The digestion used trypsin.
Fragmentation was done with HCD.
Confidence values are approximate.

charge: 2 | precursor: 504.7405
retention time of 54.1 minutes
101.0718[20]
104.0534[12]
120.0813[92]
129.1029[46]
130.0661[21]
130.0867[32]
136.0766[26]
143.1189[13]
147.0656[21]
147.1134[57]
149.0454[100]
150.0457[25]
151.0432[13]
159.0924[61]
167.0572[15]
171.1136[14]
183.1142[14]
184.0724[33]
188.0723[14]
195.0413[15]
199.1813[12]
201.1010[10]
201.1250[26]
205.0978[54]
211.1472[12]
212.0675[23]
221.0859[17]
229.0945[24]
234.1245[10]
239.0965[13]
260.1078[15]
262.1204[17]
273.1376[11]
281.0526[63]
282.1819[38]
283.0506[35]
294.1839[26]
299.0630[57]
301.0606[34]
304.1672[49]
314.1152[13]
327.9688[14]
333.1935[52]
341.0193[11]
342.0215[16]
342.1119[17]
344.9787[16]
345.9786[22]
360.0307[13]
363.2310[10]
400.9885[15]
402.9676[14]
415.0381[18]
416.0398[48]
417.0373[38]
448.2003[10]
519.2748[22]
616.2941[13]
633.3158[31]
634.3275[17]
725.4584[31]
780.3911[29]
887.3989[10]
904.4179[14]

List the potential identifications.
NNFNWWK [99%]

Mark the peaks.
Imm-F 120.0813 | y1-H2O 129.1029 | y1-NH3 130.0867 | y1 147.1134 | Imm-W 159.0924 | a2 201.1010 | b2-NH3 212.0675 | b2 229.0945 | y2 333.1935 | int FNW 448.2003 | y3 519.2748 | y4-NH3 616.2941 | y4 633.3158 | y5 780.3911

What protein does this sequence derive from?
Tyrosine--tRNA ligase, mitochondrial (MSY1, P48527), residues 190 to 196.